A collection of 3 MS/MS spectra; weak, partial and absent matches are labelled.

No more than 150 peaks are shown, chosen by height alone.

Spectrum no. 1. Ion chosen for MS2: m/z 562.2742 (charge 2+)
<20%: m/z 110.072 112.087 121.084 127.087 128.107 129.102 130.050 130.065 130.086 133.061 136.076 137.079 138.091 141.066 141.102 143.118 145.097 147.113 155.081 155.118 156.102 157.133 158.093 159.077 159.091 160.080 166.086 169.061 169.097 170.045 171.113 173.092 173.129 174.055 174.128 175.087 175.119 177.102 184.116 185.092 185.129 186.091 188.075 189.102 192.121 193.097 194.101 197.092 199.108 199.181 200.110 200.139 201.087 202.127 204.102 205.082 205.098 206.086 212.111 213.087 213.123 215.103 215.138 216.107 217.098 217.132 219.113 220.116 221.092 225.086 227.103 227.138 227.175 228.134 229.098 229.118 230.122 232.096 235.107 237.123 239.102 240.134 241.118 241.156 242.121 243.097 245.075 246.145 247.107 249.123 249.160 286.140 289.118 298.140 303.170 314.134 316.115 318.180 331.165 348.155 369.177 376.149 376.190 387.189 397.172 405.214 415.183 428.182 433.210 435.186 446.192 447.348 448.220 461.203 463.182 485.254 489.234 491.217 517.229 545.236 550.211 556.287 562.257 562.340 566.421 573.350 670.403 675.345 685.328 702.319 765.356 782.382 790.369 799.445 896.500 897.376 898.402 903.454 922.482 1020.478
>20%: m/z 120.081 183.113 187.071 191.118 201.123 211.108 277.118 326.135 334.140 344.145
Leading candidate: not identified
Measured neutral mass: 1122.534 Da

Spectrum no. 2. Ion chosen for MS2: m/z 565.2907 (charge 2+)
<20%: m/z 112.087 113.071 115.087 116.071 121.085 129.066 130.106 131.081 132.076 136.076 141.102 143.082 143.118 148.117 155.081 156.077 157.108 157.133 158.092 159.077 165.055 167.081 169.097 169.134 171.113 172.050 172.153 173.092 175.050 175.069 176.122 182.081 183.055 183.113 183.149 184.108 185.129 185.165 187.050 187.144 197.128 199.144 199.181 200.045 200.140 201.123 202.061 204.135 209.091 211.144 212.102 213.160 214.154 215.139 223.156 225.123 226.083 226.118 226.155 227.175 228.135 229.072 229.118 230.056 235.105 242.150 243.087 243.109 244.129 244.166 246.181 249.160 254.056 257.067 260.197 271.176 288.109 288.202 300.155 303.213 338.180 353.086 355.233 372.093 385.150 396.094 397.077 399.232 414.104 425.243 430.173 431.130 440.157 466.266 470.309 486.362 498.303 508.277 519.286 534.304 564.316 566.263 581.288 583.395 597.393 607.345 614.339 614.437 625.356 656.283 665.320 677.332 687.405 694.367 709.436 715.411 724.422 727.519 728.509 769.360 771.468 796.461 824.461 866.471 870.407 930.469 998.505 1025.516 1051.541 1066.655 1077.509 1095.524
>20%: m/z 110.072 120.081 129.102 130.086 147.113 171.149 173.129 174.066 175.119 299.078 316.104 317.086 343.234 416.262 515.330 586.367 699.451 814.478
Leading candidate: not identified
Measured neutral mass: 1128.567 Da

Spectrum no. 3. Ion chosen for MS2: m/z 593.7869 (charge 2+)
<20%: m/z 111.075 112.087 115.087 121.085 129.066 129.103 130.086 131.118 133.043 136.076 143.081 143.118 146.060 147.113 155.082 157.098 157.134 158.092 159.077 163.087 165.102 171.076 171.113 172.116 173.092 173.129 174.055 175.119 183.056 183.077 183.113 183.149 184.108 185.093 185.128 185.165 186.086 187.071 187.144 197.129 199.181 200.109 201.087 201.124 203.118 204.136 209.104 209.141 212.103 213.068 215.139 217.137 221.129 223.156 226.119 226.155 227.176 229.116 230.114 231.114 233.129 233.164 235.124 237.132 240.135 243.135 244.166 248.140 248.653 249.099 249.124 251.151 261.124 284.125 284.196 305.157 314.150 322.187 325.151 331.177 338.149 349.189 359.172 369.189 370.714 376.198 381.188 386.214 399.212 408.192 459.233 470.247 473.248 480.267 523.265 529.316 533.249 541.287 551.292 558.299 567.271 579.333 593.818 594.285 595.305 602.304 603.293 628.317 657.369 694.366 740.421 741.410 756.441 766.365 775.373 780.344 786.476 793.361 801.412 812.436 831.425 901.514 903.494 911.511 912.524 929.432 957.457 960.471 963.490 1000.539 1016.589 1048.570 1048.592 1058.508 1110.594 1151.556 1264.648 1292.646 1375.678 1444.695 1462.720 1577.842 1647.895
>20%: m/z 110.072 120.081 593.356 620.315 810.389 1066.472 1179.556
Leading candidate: none found
Measured neutral mass: 1185.559 Da

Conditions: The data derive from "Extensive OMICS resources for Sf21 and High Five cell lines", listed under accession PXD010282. Species listed for the study: Spodoptera frugiperda and Trichoplusia ni. Proteins were subjected to digestion with trypsin. The software merged each recognised isotope cluster into one peak at charge 1.